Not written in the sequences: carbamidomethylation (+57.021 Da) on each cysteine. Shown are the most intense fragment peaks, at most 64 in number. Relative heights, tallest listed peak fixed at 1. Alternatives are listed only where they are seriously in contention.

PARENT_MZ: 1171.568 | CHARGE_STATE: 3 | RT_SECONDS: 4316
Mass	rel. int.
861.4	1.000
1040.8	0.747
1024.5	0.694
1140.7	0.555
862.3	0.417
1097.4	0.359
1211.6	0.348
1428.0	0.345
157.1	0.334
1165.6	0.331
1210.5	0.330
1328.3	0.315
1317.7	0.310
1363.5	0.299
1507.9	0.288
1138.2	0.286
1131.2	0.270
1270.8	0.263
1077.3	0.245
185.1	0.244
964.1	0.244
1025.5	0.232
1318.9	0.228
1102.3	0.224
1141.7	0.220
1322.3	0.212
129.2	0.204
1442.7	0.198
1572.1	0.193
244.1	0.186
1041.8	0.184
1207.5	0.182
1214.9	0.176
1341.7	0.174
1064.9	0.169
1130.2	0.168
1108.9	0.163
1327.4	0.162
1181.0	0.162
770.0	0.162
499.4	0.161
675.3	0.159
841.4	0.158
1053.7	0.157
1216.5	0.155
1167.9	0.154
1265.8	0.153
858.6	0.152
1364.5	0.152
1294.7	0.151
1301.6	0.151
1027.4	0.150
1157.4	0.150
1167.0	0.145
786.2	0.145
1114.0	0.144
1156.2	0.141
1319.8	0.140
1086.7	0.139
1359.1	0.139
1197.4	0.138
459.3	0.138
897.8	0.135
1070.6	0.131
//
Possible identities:
1. AIANECQAN[Deamidated]FISIKGPELLTM[Oxidation]WFGESEANVR [low, 55%]
2. AIANECQAN[Deamidated]FISIKGPELLTMW[Oxidation]FGESEANVR [very low, 25%]
3. AIANECQ[Deamidated]ANFISIKGPELLTM[Oxidation]WFGESEANVR [very low, 10%]
4. another sequence or form [very low, 10%]
Same sequence; the site is what is uncertain.
From protein: Transitional endoplasmic reticulum ATPase (Vcp, Q01853) | Organism: Mus musculus | Precursor neutral mass: 3511.682 Da
Matched peaks under the best match:
  157.1 a2 or y1-H2O
  185.1 b2
  459.3 y4
  499.4 b5
  675.3 y6
  858.6 b16^2 or b8
  861.4 y8
  862.3 y8 isotope
  1040.8 y18^2
  1086.7 b20^2 or y28^3
  1097.4 y19^2
  1102.3 b10-H2O
  1140.7 y20^2
  1165.6 p-H2O^3
  1197.4 y21^2
  1216.5 b11-NH3
  1270.8 y22^2
  1317.7 b23-H2O^2
  1328.3 y23^2
  1341.7 y11
  1363.5 y24^2
  1428.0 y25^2
  1442.7 y12
  1507.9 y26^2
  1572.1 y27^2

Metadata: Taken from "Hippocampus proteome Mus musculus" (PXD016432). The sample was taken from Mus musculus. Cleavage enzyme: trypsin. Which instrument and fragmentation? Orbitrap Fusion ETD and HCD. Fragment tolerance: 0.5 m/z.